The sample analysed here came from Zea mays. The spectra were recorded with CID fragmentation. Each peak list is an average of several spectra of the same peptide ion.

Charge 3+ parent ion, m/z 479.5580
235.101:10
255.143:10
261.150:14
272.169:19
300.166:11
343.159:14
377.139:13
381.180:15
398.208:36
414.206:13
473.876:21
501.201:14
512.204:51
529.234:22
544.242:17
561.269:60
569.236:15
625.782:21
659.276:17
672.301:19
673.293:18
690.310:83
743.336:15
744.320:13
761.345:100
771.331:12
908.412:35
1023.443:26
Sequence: WLNDFAEYHNK - 0.99
PTMs: none
Elemental formula: C67H89N17O19
Matched intensity: 96%
Bonds covered: 9 of 10
Order not fixed by the main ion series: N10-K11
Labelled peaks:
  261.15 y2
  272.17 a2
  300.17 b2
  343.16 internal LND
  377.14 internal NDF
  381.18 y6(2+)
  398.21 y3
  414.21 b3
  473.88 precursor-NH3(3+)
  501.20 internal AEYH
  512.20 b4-NH3
  529.23 b4
  544.24 y4-NH3
  561.27 y4
  569.24 y9(2+)
  625.78 y10(2+)
  659.28 b5-NH3
  672.30 y5-H2O
  673.29 y5-NH3
  690.31 y5
  743.34 y6-H2O
  744.32 y6-NH3
  761.35 y6
  908.41 y7
  1023.44 y8